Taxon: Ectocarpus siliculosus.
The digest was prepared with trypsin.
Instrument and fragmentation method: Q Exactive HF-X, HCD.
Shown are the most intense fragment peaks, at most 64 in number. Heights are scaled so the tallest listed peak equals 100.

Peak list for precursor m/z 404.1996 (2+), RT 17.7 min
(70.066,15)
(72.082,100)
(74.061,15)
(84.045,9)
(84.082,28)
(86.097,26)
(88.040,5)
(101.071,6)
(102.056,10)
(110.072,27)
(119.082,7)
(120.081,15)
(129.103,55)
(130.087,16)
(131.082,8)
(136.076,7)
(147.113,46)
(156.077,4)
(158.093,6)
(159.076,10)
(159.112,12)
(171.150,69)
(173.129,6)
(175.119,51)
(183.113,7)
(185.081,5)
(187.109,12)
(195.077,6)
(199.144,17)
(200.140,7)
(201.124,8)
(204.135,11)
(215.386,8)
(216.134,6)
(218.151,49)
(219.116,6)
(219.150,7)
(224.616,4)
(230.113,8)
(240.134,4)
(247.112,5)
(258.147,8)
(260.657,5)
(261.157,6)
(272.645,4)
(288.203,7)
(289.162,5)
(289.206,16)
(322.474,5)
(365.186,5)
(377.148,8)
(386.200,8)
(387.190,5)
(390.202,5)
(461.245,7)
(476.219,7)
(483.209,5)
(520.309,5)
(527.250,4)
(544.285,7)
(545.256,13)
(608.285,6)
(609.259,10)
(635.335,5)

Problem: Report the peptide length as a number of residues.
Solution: It has 7 residues.

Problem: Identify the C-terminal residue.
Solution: The residue is lysine (K).

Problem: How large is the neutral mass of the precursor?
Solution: Mass (neutral) 806.385 Da, computed as (m/z − 1.00728) × 2.

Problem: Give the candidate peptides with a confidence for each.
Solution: VVEDAM(+15.99)K
Posterior probability: 90%

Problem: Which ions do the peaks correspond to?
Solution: 72.082 [immonium V], 84.045 [immonium E-18], 84.082 [immonium K-17], 88.040 [immonium D], 102.056 [immonium E], 129.103 [y1-18], 130.087 [y1-17], 147.113 [y1], 171.150 [a2], 199.144 [b2], 365.186 [y3], 545.256 [y5-64], 609.259 [y5]

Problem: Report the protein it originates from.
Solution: CCT-theta (Esi_0014_0013, D8LES4), residues 280 to 286.

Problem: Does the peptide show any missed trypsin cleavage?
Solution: None.

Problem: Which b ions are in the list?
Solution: b2.

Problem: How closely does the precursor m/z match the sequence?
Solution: A theoretical m/z of 404.1995 puts the error at +0.3 ppm.